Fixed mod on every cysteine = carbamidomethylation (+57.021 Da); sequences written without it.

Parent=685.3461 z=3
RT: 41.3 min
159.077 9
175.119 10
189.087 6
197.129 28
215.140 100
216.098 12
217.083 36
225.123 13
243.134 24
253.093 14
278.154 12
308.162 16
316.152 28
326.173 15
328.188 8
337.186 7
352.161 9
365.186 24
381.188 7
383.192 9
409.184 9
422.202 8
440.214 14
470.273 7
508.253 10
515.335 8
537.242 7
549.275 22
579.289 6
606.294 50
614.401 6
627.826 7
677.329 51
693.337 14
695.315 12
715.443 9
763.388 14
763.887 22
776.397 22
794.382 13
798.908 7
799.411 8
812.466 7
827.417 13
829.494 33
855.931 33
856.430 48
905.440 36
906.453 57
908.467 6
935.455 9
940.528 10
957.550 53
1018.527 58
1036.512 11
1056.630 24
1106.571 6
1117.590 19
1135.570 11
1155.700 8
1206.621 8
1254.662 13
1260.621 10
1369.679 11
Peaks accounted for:
278.154: y2
365.186: y3
549.275: y5
606.294: y6
677.329: y7
776.397: y8
905.440: y9
1018.527: y10
1117.590: y11
1254.662: y12
627.826: y12++
1369.679: y13
763.388: y15++
798.908: y16++
827.417: y17++
855.931: y18++
906.453: y19++
243.134: b2
1036.512: b11
225.123: b2-H2O
326.173: b3-H2O
383.192: b4-H2O
440.214: b5-H2O
1260.621: b13-H2O
215.140: a2
159.077: internal TG
216.098: internal TGG
253.093: internal DH
352.161: internal VDH
409.184: internal GVDH
763.887: y15++ isotope
799.411: y16++ isotope
856.430: y18++ isotope
Peptide call: ELTGGAGVDHVIEVAGPSSMK
Assignment confidence: 99%
Calculated mass: 2053.0150 Da
Mass error: +0.7 ppm
Share of listed intensity explained: 65%
Backbone bonds with an ion: 16 of 20
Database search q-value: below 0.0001
Residues the ladder does not order: E1-L2, G7-V8, P17-S18, M20-K21

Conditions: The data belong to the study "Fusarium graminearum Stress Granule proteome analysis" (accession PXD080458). The sample derives from Fusarium graminearum. Sample conditions: extract: stress granule-enriched fraction. Protease used: trypsin. MS/MS acquired on Q Exactive.